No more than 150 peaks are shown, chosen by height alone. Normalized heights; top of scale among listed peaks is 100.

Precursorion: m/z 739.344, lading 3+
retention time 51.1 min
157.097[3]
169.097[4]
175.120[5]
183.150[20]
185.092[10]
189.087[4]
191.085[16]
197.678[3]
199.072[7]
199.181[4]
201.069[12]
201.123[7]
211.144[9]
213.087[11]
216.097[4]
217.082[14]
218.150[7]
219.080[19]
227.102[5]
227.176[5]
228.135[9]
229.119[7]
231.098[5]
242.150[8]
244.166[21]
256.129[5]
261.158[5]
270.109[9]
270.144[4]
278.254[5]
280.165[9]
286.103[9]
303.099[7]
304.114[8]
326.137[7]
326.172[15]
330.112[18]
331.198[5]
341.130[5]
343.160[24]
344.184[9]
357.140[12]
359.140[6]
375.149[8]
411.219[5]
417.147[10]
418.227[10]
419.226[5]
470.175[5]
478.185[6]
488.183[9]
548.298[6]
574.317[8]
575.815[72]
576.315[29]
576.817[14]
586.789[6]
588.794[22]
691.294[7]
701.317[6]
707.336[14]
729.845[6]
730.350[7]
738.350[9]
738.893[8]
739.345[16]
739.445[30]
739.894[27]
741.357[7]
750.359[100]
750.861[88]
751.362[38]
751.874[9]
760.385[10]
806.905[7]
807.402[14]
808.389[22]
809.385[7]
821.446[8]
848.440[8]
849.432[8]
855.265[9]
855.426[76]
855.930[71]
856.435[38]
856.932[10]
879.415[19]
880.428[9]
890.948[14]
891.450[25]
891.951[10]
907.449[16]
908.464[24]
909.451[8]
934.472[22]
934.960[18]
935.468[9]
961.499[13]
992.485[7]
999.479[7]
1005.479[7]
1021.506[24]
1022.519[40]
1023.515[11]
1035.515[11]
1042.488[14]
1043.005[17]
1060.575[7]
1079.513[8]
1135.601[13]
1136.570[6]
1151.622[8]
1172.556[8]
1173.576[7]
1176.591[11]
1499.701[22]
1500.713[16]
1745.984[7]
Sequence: MSESAPLPETHQFGEGVSSPK with an M+1 precursor
Certainty: probable
Alternatives: none in contention
Calculated monoisotopic mass: 2214.0263 Da
Bonds covered: 15 of 20
Neutral mass: 2215.010 Da (M+1 peak)
Peak assignments:
ion	m/z
y3-H2O(2+)	157.097
a2	191.085
b2-H2O	201.069
b2	219.080
y2	244.166
SAP internal	256.129
SES-H2O internal	286.103
SES internal	304.114
b3-H2O	330.112
y3	331.198
GEGV internal	343.160
SESA internal	375.149
b4-H2O	417.147
y4	418.227
b5-H2O	488.183
y6	574.317
y11(2+)	586.789
y14-H2O(2+)	741.357
y14(2+)	750.359
y14(2+)+i	750.861
y14(2+)+2i	751.362
y8	760.385
y15(2+)	806.905
y15(2+)+i	807.402
y16(2+)	855.426
y16(2+)+i	855.930
y16(2+)+2i	856.435
y16(2+)+3i	856.932
y17(2+)	890.948
y17(2+)+i	891.450
y17(2+)+2i	891.951
y9	907.449
y18(2+)	934.472
y10	1035.515
y20(2+)	1042.488
y11	1172.556
y14	1499.701
y14+i	1500.713

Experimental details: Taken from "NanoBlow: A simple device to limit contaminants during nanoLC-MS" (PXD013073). Species sampled: Mus musculus. Experimental condition: material: brain tryptic digest; dose: 100 ng peptide injected. The proteins were cleaved with trypsin. For these measurements the instrument was Q Exactive and fragmentation was done by HCD.